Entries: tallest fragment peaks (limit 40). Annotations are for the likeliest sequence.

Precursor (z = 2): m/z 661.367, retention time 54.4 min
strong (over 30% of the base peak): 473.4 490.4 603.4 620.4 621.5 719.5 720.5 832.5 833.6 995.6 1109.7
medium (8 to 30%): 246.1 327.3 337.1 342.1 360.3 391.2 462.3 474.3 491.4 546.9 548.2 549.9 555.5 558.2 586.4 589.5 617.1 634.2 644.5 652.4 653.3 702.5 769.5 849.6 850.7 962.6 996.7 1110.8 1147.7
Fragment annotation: {"y_2 +AR": 246.1, "y_3 +N": 360.3, "y_4 +L": 473.4, "y_5 +M[+15.9949]": 620.4, "y_6 +V": 719.5, "y_7 +L": 832.5, "y_8 +Y": 995.6, "y_9 +N": 1109.7, "y_9 2+": 555.5, "b_3 +VIN": 327.3, "b_4 +Y": 490.4, "b_5 +L": 603.4, "b_6 +V": 702.5, "b_7 +M[+15.9949]": 849.6, "b_8 +L": 962.6, "b_10 +NA": 1147.7, "b_5-NH3": 586.4, "a_4": 462.3, "precursor-H2O 2+": 652.4, "y_4 M+1": 474.3, "b_4 M+1": 491.4, "y_5 M+1": 621.5, "y_6 M+1": 720.5, "y_7 M+1": 833.6, "y_8 M+1": 996.7, "y_9 M+1": 1110.8}
Top candidate: VINYLVM[+15.9949]LNAR (firm, 99%)
Molecular formula: C59H100N16O16S
Backbone bonds with an ion: 9 of 10
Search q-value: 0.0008
Measured neutral mass: 1320.719 Da

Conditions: Species of origin: Homo sapiens. Digestion of the proteins employed trypsin. For these measurements the instrument was LTQ Orbitrap Velos and fragmentation was done by CID. The fragment scans are low resolution (about ±0.5 m/z).